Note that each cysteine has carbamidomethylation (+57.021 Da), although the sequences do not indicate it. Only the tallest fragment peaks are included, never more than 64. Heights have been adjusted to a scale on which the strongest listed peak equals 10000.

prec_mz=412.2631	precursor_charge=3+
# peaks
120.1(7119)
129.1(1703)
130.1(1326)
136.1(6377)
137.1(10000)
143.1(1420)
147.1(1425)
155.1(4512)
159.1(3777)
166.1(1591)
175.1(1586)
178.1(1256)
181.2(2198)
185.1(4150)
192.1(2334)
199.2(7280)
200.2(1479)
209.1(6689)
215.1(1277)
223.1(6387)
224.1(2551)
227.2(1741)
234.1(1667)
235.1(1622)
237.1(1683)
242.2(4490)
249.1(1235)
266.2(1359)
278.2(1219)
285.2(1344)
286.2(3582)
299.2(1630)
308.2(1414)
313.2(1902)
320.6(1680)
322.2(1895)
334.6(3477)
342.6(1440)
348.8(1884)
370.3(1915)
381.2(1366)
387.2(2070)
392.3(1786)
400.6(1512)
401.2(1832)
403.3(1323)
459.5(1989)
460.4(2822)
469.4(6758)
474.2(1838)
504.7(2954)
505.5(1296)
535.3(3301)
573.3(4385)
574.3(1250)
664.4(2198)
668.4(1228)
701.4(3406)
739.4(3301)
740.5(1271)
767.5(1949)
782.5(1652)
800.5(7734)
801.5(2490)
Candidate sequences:
* LLAHVR[+10.0083]PPVSK[+8.0142]	99%
Molecular formula: C44[13C]12H97N11[15N]6O13 | Intensity explained: 35% | Cleavages seen: 7 of 10 | From protein: ATP-dependent 6-phosphofructokinase, muscle type (PFKM, P08237) | Species: Homo sapiens
What each peak is: {"155.1": "y1", "242.2": "y2", "535.3": "y5", "701.4": "y6", "800.5": "y7", "469.4": "y8²⁺", "504.7": "y9²⁺", "227.2": "b2", "137.1": "y1-H2O", "209.1": "b2-H2O", "199.2": "a2", "801.5": "y7+i"}

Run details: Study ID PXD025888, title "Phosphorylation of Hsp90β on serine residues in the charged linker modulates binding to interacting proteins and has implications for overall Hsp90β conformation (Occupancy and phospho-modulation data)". Organism of origin: Homo sapiens. The measurements were made on Orbitrap Fusion. Fragment masses are of low resolution, good to about 0.5 m/z.